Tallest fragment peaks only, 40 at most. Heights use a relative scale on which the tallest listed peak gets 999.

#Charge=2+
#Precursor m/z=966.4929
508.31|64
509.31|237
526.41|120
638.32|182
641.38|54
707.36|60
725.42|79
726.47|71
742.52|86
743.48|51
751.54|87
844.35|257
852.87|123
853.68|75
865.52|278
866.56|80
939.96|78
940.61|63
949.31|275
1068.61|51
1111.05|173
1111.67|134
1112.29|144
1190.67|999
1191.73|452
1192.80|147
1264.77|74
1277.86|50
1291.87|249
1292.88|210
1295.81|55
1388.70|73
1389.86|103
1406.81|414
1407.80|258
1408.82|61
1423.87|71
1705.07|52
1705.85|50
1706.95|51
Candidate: VQANLDTPDINIEGPEAK(+8) (confidence 0.99)
PTMs: a heavy SILAC label on K18
Elemental formula: C76[13C]6H134N20[15N]2O31
Matched intensity: 71%
Backbone bonds with an ion: 9 of 17
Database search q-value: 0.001
Protein: AHNAK nucleoprotein (Ahnak, E9Q616)
Position in protein: 4944-4961
Species: Mus musculus
Observed mass: 1930.971 Da
Residues the ladder does not order: V1-Q2, A3-L5, P8-I10, G14-E16, A17-K18
Fragment matches:
508.31  b5-H2O
509.31  y5 or b5-NH3
526.41  b5
638.32  y6
641.38  b6
725.42  b7-NH3
742.52  b7
743.48  b7 iso1
751.54  y7
852.87  y16++
865.52  y8
866.56  y8 iso1
1190.67  y11
1191.73  y11 iso1
1277.86  b12-NH3
1291.87  y12
1292.88  y12 iso1
1388.70  y13-H2O
1389.86  y13-NH3
1406.81  y13
1407.80  y13 iso1
1423.87  b13
1705.07  y16
1706.95  b16

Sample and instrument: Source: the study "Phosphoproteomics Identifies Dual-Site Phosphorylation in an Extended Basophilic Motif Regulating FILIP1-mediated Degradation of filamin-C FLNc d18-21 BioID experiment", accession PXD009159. Origin (species): Mus musculus. Conditions of this sample: strain: C2; material: myotubes; treatment: electrical pulse stimulation 4 h; time: differentiation day 4; extract: streptavidin pull-down of biotinylated proteins; mixed conditions: BirA* control, BirA*-FLNc d18-21 with biotin, BirA*-FLNc d18-21 without biotin. The peptides result from digestion with trypsin. Data acquired on LTQ Orbitrap Elite. Expect fragment mass errors of up to 0.5 m/z.